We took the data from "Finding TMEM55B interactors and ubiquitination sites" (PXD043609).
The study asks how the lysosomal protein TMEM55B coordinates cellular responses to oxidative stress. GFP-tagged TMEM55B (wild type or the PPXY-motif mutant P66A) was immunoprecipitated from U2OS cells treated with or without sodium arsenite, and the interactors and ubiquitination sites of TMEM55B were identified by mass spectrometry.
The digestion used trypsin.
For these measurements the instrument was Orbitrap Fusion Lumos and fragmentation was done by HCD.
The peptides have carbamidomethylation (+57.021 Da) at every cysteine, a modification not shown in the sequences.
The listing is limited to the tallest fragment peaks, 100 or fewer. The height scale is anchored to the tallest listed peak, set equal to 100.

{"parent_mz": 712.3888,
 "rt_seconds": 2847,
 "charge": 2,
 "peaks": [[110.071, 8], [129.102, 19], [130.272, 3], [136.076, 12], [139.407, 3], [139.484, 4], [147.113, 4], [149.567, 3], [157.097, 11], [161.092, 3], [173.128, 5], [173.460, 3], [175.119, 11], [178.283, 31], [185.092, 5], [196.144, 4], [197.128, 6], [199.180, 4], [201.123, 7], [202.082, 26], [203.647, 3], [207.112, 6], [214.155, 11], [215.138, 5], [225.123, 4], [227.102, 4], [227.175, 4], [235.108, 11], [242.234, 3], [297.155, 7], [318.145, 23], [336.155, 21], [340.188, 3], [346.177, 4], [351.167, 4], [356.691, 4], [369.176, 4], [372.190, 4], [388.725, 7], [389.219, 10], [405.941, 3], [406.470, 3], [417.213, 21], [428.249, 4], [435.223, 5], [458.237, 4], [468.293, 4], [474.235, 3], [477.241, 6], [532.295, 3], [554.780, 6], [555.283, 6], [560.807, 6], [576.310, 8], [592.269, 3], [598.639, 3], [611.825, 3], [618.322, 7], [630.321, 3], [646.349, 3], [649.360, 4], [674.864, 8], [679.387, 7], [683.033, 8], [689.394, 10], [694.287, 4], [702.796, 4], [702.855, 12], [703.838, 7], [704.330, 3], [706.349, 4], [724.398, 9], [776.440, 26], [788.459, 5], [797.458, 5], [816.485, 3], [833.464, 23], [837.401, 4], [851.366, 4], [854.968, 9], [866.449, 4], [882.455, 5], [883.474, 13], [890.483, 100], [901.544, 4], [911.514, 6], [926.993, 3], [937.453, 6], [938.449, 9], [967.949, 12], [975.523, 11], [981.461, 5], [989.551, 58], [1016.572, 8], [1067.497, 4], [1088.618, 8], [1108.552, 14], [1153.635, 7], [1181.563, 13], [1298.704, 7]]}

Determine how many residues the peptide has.
It has 15 residues.

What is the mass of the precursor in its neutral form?
M = (m/z − 1.00728) × 2 = 1422.763 Da.

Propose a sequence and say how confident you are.
AYTVVGGPPGGPPVR
Probability correct: 0.99
Next best: none in contention

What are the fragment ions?
y10 at 890.483; y11 at 989.551; y8 at 776.440; y9 at 833.464; b3-H2O at 318.145; b4-H2O at 417.213; b3 at 336.155; immonium Y at 136.076; y1 at 175.119; b2 at 235.108; y12 at 1088.618; y7 at 679.387; y8^2 at 388.725; a2 at 207.112; b4 at 435.223; y4 at 468.293; b7-H2O at 630.321

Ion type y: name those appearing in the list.
y1, y4, y7, y8, y9, y10, y11 and y12.

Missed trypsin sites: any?
Zero missed sites.

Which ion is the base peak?
The peak at m/z 890.483 belongs to y10, i.e. the last 10 residues (GGPPGGPPVR), charge 1+.